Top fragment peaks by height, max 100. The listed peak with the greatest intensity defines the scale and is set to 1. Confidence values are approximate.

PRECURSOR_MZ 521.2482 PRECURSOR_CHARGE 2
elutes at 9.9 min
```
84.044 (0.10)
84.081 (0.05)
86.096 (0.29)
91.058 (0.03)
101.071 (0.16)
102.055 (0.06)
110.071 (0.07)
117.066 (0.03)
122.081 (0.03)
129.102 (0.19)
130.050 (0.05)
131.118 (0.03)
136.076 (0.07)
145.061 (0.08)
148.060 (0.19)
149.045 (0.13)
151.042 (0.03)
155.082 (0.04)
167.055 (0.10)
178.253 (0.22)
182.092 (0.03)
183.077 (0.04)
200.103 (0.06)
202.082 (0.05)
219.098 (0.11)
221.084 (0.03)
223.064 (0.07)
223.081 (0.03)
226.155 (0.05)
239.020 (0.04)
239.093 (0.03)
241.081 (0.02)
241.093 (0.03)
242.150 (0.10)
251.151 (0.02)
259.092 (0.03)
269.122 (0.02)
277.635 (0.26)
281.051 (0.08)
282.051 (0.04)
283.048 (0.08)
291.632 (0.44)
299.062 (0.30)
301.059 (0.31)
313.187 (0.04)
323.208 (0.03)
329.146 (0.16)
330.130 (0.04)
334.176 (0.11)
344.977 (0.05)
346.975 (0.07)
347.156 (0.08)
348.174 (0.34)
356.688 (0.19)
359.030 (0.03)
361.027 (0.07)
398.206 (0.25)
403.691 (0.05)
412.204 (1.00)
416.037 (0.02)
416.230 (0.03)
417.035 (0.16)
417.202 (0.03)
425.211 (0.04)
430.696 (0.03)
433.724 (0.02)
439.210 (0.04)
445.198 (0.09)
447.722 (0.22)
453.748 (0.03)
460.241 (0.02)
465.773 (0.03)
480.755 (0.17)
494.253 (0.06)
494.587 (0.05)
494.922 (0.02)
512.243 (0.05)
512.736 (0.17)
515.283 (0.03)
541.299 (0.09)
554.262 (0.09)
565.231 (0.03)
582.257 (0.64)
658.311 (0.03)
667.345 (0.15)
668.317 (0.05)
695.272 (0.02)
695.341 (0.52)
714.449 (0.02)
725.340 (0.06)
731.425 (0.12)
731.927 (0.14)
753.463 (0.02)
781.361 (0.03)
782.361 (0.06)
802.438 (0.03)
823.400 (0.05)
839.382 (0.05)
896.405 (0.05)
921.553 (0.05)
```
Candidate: RC[+57.0215]QHLQAE - almost certain
PTMs: carbamidomethylation on C2
Chemical formula: C41H68N16O14S
Theoretical neutral mass: 1040.4822 Da
Matched intensity: 53%
Protein: Myosin-9 (MYH9, P35579)
Residues: 930-937
Species: Homo sapiens
Measured neutral mass: 1040.482 Da
Order not shown by the fragments: R1-Q3
Explained peaks: 148.060 y1; 219.098 y2; 347.156 y3; 460.241 y4; 445.198 b3; 582.257 b4; 291.632 b4++; 695.341 b5; 348.174 b5++; 823.400 b6; 412.204 b6++; 447.722 b7++; 130.050 y1-H2O; 329.146 y3-H2O; 330.130 y3-NH3; 565.231 b4-NH3; 403.691 b6-NH3++; 439.210 b7-NH3++; 417.202 a3; 554.262 a4; 667.345 a5; 512.243 parent-H2O++; 512.736 parent-NH3++; 200.103 internal QA; 242.150 internal LQ; 251.151 internal HL; 313.187 internal LQA; 84.044 imm(E-H2O); 86.096 imm(L/I); 101.071 imm(Q); 102.055 imm(E); 110.071 imm(H)

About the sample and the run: The specimen is from Homo sapiens. Cleavage enzyme: Glu-C. Instrument and fragmentation method: Orbitrap Fusion Lumos, HCD.